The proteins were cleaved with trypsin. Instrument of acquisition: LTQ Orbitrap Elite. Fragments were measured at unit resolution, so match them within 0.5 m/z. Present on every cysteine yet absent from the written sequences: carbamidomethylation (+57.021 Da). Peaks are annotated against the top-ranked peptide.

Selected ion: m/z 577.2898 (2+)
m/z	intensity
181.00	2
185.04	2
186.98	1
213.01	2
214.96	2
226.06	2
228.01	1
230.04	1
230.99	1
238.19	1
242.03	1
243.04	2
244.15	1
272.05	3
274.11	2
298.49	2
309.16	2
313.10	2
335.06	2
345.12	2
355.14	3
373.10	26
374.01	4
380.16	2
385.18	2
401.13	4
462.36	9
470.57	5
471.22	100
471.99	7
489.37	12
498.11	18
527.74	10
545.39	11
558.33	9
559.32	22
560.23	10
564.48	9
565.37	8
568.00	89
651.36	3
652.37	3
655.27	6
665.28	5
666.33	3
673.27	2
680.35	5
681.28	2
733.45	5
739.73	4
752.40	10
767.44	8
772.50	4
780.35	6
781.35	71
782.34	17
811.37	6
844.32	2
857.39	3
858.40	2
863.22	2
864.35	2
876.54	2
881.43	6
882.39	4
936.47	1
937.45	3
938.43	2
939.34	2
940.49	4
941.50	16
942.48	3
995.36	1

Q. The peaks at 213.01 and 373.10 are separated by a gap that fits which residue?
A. The match is cysteine (C) with carbamidomethylation: gap 160.09, residue mass 160.03.

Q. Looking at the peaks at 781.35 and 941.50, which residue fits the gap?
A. Taking the difference yields 160.15, in agreement with cysteine (C) with carbamidomethylation, residue mass 160.03.

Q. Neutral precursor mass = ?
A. By the relation M = (m/z − 1.00728) × 2, M is 1152.565 Da.

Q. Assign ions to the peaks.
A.
181.00	y1+
213.01	b2+
309.16	y2+
345.12	a3+
355.14	b3-H2O+
373.10	b3+
374.01	b3+ 13C
462.36	y8-H2O++
471.22	y8++
527.74	y9++
568.00	p-H2O++
781.35	y7+
782.34	y7+ 13C
941.50	y8+
942.48	y8+ 13C

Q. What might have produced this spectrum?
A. VLCPSNSSQR(+6.02) - secure